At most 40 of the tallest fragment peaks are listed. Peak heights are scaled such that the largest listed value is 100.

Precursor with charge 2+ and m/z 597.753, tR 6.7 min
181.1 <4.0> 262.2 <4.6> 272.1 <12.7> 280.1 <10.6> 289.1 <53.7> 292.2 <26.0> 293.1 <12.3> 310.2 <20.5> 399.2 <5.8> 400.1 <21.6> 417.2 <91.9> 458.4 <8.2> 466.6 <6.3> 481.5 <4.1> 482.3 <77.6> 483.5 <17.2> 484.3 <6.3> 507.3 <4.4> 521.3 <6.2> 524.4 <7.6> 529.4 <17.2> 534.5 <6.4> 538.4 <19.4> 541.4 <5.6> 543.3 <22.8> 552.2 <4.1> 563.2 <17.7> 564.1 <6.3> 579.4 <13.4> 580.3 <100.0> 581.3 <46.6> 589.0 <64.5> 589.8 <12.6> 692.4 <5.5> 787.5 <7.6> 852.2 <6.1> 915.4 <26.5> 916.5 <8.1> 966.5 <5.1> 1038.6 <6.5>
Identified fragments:
280.1: y2 +C[+57.0215]T
692.4: y5 +RQQ
852.2: y6 +C[+57.0215]
966.5: y7 +N
541.4: y8^2 +D
787.5: b6
915.4: b7 +Q
458.4: b7^2
538.4: b8^2 +C[+57.0215]
262.2: y2-18
589.0: parent-18^2
916.5: b7 isotope
ID: IDNC[+57.0215]RQQC[+57.0215]T (prob. 0.99)
Modifications: carbamidomethylation on C4 and carbamidomethylation on C8 | Elemental formula: C44H75N17O18S2 | Monoisotopic mass: 1193.4917 Da | Backbone bonds with an ion: 7 of 8 | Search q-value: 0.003 | Organism: Homo sapiens | Measured neutral mass: 1193.491 Da | Stretches of unproven order: R5-Q6

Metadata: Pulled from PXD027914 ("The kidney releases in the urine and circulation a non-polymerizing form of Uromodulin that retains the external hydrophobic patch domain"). The origin of the sample is Homo sapiens. The sample: method: Orbitrap Fusion Lumos, chymotrypsin digest, CID. Proteins were subjected to digestion with chymotrypsin. The fragments were produced by CID. Fragment masses are of low resolution, good to about 0.5 m/z.